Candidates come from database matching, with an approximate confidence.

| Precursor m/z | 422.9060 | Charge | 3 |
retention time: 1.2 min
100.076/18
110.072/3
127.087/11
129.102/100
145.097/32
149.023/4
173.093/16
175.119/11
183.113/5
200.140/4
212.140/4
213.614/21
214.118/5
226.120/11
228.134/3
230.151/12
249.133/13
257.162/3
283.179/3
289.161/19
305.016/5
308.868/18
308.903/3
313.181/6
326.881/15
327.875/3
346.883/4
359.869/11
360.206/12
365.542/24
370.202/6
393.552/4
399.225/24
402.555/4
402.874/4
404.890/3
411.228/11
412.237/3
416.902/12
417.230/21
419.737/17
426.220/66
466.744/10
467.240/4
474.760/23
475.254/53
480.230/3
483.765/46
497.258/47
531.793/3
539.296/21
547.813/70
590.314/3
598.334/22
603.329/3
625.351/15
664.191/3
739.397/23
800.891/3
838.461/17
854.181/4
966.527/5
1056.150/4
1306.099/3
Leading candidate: ATKQVNKAHNR
Probability: 0.99
Mods: none
Elemental formula: C52H91N21O16
Monoisotopic mass: 1265.6953 Da
Precursor error: +0.7 ppm
Matched intensity: 67%
Organism: Homo sapiens
Stretches of unproven order: none
Matched peaks: y9++ 547.813, y3 426.220, y8-NH3++ 475.254, y4 497.258, y8++ 483.765, a2 145.097, y10+++ 399.225, y9+++ 365.542, y6 739.397, y10++ 598.334, prec-NH3+++ 417.230, y3++ 213.614, y9-NH3++ 539.296, y2 289.161, y7 838.461, y7++ 419.737, b2 173.093, y5 625.351, y4++ 249.133, prec-H2O+++ 416.902, internal-TK 230.151, y1 175.119, y6++ 370.202, y5++ 313.181, internal-VN 214.118, y8 966.527, internal-TK-H2O 212.140, internal-KA 200.140, b3-H2O 283.179, internal-KQ 257.162, internal-QV 228.134, y4-NH3 480.230, imm. H 110.072

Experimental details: Sample: Homo sapiens. Fragmentation mode: HCD.